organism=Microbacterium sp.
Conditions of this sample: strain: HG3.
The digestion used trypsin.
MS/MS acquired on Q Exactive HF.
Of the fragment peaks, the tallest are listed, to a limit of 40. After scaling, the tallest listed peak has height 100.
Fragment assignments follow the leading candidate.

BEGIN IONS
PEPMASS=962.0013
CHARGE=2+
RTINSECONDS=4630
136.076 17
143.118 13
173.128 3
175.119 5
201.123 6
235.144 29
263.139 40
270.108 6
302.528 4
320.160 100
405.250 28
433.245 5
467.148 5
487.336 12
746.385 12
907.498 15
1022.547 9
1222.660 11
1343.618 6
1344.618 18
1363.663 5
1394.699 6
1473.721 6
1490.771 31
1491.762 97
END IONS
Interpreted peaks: 487.34 y4, 907.50 y8, 1490.77 y14, 263.14 b2 +VY, 320.16 b3 +G, 433.25 b4 +I, 1473.72 y14-NH3, 235.14 a2, 405.25 a4, 173.13 internal SL-CO, 201.12 internal SL, 270.11 internal PGD, 136.08 immonium Y
Assignment: VYGIPGDSLNGFTDALRK [low] or VYGLPGDSLNGFTDALRK [low]
Leucine and isoleucine cannot be told apart here.
Precursor neutral mass: 1921.988 Da